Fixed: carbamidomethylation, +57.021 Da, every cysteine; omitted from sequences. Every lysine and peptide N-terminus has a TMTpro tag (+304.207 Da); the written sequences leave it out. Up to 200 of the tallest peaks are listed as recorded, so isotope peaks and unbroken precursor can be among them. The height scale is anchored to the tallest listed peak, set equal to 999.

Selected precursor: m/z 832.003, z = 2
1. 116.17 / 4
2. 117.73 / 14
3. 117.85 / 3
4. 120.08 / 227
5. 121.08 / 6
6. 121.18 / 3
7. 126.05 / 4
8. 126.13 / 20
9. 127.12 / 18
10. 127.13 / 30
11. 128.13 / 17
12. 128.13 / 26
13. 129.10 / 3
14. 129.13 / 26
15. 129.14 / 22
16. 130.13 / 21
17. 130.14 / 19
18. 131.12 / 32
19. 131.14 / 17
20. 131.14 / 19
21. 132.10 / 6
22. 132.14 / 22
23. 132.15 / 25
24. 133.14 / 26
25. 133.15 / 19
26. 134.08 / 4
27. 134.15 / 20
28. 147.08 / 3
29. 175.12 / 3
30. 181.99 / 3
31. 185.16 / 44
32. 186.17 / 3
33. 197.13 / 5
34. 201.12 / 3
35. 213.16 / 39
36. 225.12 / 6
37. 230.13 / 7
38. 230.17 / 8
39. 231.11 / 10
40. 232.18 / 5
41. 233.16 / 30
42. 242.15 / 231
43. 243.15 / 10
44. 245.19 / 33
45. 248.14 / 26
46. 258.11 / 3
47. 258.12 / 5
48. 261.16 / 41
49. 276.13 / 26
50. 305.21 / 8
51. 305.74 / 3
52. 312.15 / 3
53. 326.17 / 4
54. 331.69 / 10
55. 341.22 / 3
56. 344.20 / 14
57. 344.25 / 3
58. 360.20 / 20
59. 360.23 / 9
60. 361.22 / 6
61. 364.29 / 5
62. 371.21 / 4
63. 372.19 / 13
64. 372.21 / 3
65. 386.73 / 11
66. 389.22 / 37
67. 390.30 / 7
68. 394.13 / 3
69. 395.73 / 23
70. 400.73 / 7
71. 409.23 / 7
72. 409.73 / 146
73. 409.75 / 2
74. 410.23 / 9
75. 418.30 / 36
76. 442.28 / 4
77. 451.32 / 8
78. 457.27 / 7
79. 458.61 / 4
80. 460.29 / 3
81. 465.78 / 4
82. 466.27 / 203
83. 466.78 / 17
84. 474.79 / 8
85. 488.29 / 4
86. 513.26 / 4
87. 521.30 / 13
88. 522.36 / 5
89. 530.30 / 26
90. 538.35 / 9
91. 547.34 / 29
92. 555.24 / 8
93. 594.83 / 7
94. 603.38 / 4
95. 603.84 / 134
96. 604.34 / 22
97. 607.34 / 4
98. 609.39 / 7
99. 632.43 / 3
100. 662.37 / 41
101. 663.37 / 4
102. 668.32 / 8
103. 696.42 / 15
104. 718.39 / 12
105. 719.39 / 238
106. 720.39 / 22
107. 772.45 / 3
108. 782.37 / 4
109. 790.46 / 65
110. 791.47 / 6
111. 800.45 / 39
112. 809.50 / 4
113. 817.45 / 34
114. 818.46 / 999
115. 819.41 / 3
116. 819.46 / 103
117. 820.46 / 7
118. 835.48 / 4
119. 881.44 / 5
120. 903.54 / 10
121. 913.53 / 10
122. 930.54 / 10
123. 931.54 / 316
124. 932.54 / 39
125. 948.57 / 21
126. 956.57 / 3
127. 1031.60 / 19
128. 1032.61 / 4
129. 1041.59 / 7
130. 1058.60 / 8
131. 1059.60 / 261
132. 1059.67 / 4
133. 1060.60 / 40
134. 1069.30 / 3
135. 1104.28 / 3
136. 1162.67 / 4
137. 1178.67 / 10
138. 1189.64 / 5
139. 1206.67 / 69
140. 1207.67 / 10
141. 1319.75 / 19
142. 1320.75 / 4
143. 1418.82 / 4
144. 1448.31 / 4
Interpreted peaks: 245.19: y2 +LL, 344.25: y3 +V, 418.30: b1 +I, 547.34: b2 +E, 662.37: b3 +D, 719.39: b4 +G, 818.46: b5 +V, 931.54: b6 +L, 1059.60: b7 +Q, 1206.67: b8 +F, 1319.75: b9 +L, 1418.82: b10 +V, 800.45: b5-H2O, 913.53: b6-H2O, 1041.59: b7-H2O, 1189.64: b8-NH3, 390.30: a1, 790.46: a5, 903.54: a6, 1031.60: a7, 1178.67: a8, 185.16: internal-VL-CO, 213.16: internal-VL, 233.16: internal-FL-CO, 242.15: internal-LQ, 248.14: internal-QF-CO, 261.16: internal-FL, 276.13: internal-QF, 341.22: internal-VLQ, 360.23: internal-FLV, 389.22: internal-LQF, 488.29: internal-VLQF, 120.08: immonium F, 305.21: whole tag, 126.13: tag reporter, 127.12: tag reporter, 127.13: tag reporter, 128.13: tag reporter, 128.13: tag reporter, 129.13: tag reporter, 129.14: tag reporter, 130.13: tag reporter, 130.14: tag reporter, 131.14: tag reporter, 131.14: tag reporter, 132.14: tag reporter, 132.15: tag reporter, 133.14: tag reporter, 133.15: tag reporter, 134.15: tag reporter, 121.08: immonium F M+1, 186.17: internal-VL-CO M+1, 243.15: internal-LQ M+1, 663.37: b3 M+1, 720.39: b4 M+1, 791.47: a5 M+1, 819.46: b5 M+1, 820.46: b5 M+2, 932.54: b6 M+1, 1032.61: a7 M+1, 1060.60: b7 M+1, 1207.67: b8 M+1, 1320.75: b9 M+1
Likeliest peptide: IEDGVLQFLVLL (99%)
Mods: only the fixed ones
Calculated mass: 1661.9928 Da
Explained intensity: 77%
Backbone bonds with an ion: 10 of 11
Protein match: Collagen alpha-3(VI) chain (COL6A3, P12111)
Position in protein: 936-947
Species: Homo sapiens
Neutral mass: 1661.991 Da
Stretches of unproven order: none

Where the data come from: Sample origin: Homo sapiens. Digestion enzyme: trypsin. The instrument was Orbitrap Exploris 480, and the fragmentation method was HCD.